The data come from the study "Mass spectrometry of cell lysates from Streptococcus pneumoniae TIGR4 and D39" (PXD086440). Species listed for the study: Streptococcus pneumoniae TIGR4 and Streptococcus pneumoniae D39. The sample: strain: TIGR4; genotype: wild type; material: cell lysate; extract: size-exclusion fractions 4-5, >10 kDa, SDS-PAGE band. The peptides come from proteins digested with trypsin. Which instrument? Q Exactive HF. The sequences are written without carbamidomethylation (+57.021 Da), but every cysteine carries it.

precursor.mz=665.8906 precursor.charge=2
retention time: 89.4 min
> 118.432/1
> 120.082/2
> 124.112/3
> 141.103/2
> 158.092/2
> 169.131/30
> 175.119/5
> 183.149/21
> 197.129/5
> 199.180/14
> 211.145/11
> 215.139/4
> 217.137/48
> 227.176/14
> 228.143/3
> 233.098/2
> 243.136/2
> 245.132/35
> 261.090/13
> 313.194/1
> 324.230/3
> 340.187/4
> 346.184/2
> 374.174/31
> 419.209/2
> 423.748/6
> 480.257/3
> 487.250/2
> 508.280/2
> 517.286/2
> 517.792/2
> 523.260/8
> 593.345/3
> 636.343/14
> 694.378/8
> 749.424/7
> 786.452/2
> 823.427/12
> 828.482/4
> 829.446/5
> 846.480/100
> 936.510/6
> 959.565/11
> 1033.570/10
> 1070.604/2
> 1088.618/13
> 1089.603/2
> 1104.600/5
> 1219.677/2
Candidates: {"ILAPLETLFASR": "99%"}
Modified residues: none; Molecular formula: C62H103N15O17; Calculated monoisotopic mass: 1329.7656 Da; Bond coverage: 8 of 11; Protein match: ATP-dependent helicase/deoxyribonuclease subunit B (rexB, Q04KF9); Residues the ladder does not order: F9-S11
Fragment assignments:
227.18	b2
199.18	a2
823.43	y7
1033.57	y9
694.38	y6
936.51	y8
1104.60	y10
175.12	y1
593.35	y5
480.26	y4
517.79	y9²⁺ 13C
120.08	F immonium
517.29	y9²⁺
158.09	y1-NH3
508.28	y9-H2O²⁺